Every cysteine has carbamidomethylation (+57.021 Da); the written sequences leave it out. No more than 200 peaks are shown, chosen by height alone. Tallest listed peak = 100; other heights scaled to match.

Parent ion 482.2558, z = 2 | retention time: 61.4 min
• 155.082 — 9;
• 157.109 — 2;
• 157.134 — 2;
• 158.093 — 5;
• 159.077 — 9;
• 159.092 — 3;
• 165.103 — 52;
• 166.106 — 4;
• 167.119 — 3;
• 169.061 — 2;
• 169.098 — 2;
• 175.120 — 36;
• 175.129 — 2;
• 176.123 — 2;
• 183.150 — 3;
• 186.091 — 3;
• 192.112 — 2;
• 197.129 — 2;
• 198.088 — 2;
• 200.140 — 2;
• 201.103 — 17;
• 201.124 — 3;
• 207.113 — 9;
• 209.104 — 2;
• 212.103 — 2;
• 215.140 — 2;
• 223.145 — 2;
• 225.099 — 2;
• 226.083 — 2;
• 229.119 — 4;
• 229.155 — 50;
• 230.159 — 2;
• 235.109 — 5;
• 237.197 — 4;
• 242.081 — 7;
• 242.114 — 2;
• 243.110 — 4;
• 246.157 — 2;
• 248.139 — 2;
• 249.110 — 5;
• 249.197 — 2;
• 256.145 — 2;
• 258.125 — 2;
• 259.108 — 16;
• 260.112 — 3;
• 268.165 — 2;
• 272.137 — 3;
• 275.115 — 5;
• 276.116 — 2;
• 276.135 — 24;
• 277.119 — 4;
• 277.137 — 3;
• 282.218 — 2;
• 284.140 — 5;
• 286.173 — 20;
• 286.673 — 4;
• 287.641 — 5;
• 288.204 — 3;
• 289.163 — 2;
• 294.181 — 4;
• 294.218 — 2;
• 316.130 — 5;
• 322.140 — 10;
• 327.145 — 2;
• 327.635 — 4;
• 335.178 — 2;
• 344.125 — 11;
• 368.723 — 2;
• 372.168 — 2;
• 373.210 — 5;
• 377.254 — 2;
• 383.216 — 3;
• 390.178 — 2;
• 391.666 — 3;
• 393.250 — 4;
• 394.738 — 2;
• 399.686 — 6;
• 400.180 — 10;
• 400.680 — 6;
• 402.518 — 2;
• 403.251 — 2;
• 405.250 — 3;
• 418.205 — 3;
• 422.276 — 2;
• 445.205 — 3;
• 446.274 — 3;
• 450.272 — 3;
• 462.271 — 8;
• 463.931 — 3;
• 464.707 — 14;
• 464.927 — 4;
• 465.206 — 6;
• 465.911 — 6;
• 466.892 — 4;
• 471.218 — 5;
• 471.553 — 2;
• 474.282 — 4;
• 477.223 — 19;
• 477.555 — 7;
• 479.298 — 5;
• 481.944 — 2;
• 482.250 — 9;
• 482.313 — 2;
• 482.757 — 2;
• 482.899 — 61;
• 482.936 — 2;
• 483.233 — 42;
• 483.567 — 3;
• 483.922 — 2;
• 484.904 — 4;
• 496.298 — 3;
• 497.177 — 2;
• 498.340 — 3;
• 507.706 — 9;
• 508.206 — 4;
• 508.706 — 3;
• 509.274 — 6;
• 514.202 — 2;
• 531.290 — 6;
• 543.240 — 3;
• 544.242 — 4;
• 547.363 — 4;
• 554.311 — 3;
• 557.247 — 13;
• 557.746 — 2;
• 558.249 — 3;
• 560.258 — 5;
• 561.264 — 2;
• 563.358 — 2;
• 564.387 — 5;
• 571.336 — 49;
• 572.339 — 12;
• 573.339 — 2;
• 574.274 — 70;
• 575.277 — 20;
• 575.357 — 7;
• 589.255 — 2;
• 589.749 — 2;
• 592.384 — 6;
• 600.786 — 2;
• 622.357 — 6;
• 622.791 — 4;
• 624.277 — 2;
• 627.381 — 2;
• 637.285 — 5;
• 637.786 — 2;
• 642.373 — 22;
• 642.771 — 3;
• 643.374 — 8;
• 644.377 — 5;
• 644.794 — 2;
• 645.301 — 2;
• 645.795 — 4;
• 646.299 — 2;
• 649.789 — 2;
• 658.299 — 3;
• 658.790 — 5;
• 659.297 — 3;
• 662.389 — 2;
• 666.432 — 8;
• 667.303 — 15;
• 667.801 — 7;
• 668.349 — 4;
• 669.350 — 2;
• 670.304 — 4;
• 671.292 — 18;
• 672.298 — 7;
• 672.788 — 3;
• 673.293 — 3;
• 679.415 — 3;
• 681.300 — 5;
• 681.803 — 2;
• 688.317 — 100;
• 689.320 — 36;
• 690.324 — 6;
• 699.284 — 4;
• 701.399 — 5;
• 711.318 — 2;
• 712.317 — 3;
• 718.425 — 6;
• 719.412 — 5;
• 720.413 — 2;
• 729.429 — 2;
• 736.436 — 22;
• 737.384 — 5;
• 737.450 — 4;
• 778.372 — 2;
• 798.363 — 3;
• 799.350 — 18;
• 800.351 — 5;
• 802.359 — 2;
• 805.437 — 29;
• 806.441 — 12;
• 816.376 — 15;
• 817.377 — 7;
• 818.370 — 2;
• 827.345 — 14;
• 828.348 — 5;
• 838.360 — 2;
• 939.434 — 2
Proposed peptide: SAYAPWIR - very strong, 99%
Modified residues: none
Theoretical neutral mass: 962.4974 Da
Error: -0.4 ppm
Intensity explained: 17%
Bonds covered: 6 of 7
Organism: Chlamydomonas reinhardtii
Order taken from the database: S1-A2
Fragment assignments: y_4 at 571.336, y_1 at 175.120, y_6 at 805.437, y_5 at 642.373, y_4^2+ at 286.173, y_6 isotope at 806.441, y_4 isotope at 572.339, b_3 at 322.140, b_2 at 159.077, y_5 isotope at 643.374, y_5 2nd isotope at 644.377, y_1-NH3 at 158.093, y_3 at 474.282, y_4^2+ isotope at 286.673, y_4-NH3 at 554.311, b_6-H2O at 658.299, y_2 at 288.204, imm. W at 159.092, y_1 isotope at 176.123, y_1-H2O at 157.109, y_4 2nd isotope at 573.339

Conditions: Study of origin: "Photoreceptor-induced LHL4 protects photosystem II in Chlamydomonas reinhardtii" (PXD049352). Organism of origin: Chlamydomonas reinhardtii. The study examines how the LHC-like protein LHL4, induced by UV-B and blue light photoreceptor signalling in Chlamydomonas reinhardtii, protects photosystem II under light stress. Crosslinking mass spectrometry was applied to LHL4-containing blue native gel bands from thylakoids to map its interaction with monomeric photosystem II core complexes. The peptides come from proteins digested with trypsin. Acquired on Orbitrap Exploris 480.